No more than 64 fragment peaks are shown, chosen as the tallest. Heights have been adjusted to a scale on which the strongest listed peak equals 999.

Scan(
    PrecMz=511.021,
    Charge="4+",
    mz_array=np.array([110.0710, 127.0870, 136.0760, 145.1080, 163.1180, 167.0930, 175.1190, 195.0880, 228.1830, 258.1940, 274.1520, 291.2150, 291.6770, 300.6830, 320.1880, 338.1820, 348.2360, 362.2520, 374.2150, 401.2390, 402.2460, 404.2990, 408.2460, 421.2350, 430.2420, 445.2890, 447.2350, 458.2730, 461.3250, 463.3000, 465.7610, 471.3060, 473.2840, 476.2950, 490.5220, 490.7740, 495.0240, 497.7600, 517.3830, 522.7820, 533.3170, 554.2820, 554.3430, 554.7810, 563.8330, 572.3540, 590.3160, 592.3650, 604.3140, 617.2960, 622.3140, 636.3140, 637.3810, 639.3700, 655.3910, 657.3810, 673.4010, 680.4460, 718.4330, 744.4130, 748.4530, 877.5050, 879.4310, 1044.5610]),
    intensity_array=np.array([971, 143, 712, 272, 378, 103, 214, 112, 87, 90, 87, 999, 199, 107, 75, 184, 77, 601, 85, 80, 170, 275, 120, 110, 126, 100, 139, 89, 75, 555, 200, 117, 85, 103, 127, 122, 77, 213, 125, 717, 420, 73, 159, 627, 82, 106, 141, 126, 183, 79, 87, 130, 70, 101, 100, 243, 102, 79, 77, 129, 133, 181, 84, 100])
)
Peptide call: [+144.1021]-M[+15.9949]K[+144.1021]ETAENYLGHTAK[+144.1021] (0.99)
PTMs: an iTRAQ 4-plex tag on the N-terminus, oxidation on M1, an iTRAQ 4-plex tag on K2 and an iTRAQ 4-plex tag on K14
Monoisotopic mass: 2040.0675 Da
Cleavages seen: 8 of 13
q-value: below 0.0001
Observed mass: 2040.055 Da
Order taken from the database: M1-E6
Explained peaks: {"immonium H": 110.07, "immonium Y": 136.08, "whole tag": 145.11, "internal-GH-CO": 167.09, "internal-GH": 195.09, "y1": 291.22, "y4-H2O 2+": 291.68, "y4 2+": 300.68, "y5-H2O 2+": 320.19, "y2": 362.25, "internal-K[+144.1021]E": 402.25, "y3-H2O": 445.29, "y3": 463.30, "prec-CH4SO 4+": 495.02, "b6 2+": 497.76, "b7 2+": 554.78, "b8 2+": 636.31, "y5-H2O": 639.37, "y5": 657.38, "b7-CH4SO": 1044.56}

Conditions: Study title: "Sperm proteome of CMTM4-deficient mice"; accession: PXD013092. Species: Mus musculus. The sample: material: sperm; itraq mix: Cmtm4 knockout and wild type. enzyme=trypsin. Mass spectrometer used: Q Exactive.